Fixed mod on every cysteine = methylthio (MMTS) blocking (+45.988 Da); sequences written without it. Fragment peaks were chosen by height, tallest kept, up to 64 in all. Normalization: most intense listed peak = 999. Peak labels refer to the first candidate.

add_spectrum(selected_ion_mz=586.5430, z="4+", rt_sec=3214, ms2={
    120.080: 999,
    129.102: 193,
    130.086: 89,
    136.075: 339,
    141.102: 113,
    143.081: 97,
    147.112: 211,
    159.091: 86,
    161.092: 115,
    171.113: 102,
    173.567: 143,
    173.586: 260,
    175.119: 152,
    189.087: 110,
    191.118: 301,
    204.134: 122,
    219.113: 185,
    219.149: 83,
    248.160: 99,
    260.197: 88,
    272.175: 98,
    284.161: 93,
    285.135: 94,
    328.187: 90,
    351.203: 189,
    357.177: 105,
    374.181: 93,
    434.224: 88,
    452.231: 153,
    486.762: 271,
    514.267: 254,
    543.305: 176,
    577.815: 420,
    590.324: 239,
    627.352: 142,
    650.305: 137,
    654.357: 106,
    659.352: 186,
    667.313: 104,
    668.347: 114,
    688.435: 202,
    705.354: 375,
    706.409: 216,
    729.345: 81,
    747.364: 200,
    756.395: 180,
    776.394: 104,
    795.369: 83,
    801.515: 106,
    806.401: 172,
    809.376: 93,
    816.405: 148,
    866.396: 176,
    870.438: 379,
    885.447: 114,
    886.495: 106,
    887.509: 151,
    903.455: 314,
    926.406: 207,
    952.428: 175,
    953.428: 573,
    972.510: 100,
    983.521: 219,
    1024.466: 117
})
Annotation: y1 147.112, y2 248.160, y4 434.224, y6 650.305, y7 747.364, y7 2+ 374.181, b5 706.409, b7 972.510, b7 2+ 486.762, b8 2+ 543.305, b10 2+ 668.347, y1-H2O 129.102, y1-NH3 130.086, y7-H2O 729.345, b9-H2O 2+ 577.815, b10-H2O 2+ 659.352, imm. F 120.080, imm. Y 136.075, imm. W 159.091
Candidate: RLWLHHELSYFNPTDGETK
Confidence: high, 99%
Modified residues: none
Formula: C107H155N29O31
Theoretical neutral mass: 2342.1444 Da
Mass error: -0.6 ppm
Bonds covered: 9 of 18
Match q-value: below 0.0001

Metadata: Sample organism: Mus musculus. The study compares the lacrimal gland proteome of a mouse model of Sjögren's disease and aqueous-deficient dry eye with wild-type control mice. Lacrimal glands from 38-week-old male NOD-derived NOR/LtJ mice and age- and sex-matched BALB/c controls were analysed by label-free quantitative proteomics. Protein cleavage by trypsin. Fragmentation: HCD; instrument: Orbitrap Fusion ETD.